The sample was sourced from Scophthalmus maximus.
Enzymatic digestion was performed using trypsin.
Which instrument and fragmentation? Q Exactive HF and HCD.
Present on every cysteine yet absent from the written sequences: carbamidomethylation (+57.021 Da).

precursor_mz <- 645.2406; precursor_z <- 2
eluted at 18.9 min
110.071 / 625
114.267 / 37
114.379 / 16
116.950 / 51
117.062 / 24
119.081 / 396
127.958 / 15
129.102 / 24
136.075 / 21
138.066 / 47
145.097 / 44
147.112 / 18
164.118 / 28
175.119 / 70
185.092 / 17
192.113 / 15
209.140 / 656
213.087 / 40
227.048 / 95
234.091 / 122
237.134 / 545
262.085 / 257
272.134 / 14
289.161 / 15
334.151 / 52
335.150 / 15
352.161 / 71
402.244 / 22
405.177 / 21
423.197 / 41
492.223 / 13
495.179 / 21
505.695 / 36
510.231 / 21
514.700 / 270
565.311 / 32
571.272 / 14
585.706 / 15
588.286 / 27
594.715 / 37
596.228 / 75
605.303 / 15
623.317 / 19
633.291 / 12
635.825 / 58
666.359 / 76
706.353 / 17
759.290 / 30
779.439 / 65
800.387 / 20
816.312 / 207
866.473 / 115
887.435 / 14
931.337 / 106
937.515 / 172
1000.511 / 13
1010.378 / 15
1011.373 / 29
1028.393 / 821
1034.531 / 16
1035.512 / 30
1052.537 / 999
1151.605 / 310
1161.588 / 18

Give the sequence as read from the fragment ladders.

The precursor ion at m/z 645.2406 carries charge 2+, so its neutral mass is 1288.467 Da.

y-ion ladder, read starting at the C-terminus, from H2O plus a proton (19.018):
y1 175.119: +156.101 = R
y2 335.150: +160.031 = C(+57.02)
y3 495.179: +160.029 = C(+57.02)
y4 596.228: +101.049 = T
y5 759.290: +163.062 = Y
y6 816.312: +57.022 = G
y7 931.337: +115.025 = D
y8 1028.393: +97.056 = P
Last y ion to whole peptide (MH+): 261.08 = a gap consistent with C(+57.02) + T, or M(+15.99) + N

From these steps alone: <gap 261.08>PDGYTCCR.

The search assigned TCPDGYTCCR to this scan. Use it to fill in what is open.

Gap 261.08 -> TC(+57.02) (261.078)
Its calculated mass is 1288.463 Da, and the precursor gives 1288.467.

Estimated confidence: 0.99
Fragment ions: 136.08 imm Y, 175.12 y(1), 234.09 a(2), 262.09 b(2), 335.15 y(2), 495.18 y(3), 505.70 y(8)-H2O²⁺, 514.70 y(8)²⁺, 585.71 y(9)-H2O²⁺, 594.72 y(9)²⁺, 596.23 y(4), 759.29 y(5), 816.31 y(6), 931.34 y(7), 1010.38 y(8)-H2O, 1011.37 y(8)-NH3, 1028.39 y(8)